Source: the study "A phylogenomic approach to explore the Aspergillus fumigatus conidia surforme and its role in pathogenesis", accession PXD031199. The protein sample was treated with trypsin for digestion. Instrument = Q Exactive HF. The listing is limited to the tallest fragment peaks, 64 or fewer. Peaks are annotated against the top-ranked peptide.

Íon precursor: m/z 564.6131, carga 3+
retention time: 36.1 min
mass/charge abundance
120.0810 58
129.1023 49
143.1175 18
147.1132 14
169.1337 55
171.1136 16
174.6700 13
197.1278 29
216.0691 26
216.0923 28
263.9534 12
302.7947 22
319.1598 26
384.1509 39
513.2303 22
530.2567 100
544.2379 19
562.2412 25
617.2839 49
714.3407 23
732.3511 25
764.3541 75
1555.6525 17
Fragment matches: 147.1132 y1+ +K; 319.1598 y3+ +GD; 530.2567 y5+ +PN; 617.2839 y6+ +S; 764.3541 y7+ +F; 171.1136 b2+ +GI; 732.3511 b8+; 129.1023 y1-H2O+; 513.2303 y5-NH3+; 714.3407 b8-H2O+; 143.1175 a2+; 169.1337 int. PV-CO; 197.1278 int. PV; 384.1509 int. PNGD; 120.0810 Imm-F
Match: GIKGDSSSPVFSPNGDK (highly likely)
Chemical formula: C72H114N20O27
Measured neutral mass: 1690.817 Da
Stretches of unproven order: G1-I2, K3-S8, P9-V10, P13-N14, G15-D16